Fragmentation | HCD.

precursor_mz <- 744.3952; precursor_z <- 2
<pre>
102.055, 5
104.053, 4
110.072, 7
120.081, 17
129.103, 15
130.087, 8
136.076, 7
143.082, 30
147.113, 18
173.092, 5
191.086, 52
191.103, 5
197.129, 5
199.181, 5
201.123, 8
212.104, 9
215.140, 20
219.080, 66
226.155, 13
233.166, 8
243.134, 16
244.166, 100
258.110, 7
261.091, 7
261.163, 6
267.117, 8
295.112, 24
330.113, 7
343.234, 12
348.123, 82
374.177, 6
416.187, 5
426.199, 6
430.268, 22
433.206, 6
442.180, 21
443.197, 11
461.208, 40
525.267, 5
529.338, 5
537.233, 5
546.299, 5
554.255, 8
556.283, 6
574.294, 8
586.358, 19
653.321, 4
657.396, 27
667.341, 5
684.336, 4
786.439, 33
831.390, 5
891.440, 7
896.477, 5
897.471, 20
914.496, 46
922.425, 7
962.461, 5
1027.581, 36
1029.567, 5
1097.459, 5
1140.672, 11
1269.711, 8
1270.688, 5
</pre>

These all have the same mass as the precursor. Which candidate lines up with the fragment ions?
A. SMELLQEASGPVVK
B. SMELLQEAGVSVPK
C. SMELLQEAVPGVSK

B
b and y ions matched: 13 for A, 17 for B and 13 for C.

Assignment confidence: confident
Peak identities:
- 102.055: Imm-E
- 104.053: Imm-M
- 129.103: y1-H2O+
- 130.087: y1-NH3+
- 147.113: y1+
- 191.086: a2+
- 197.129: internal VP
- 215.140: internal EL-CO
- 219.080: b2+
- 226.155: y2-H2O+
- 243.134: internal EL
- 244.166: y2+
- 258.110: internal QE
- 261.091: internal ME
- 330.113: b3-H2O+
- 343.234: y3+
- 348.123: b3+
- 374.177: internal MEL
- 430.268: y4+
- 443.197: b4-H2O+
- 461.208: b4+
- 529.338: y5+
- 546.299: a5+
- 556.283: b5-H2O+
- 574.294: b5+
- 586.358: y6+
- 657.396: y7+
- 684.336: b6-H2O+
- 786.439: y8+
- 831.390: b7+
- 897.471: y9-NH3+
- 914.496: y9+
- 1027.581: y10+
- 1140.672: y11+
- 1269.711: y12+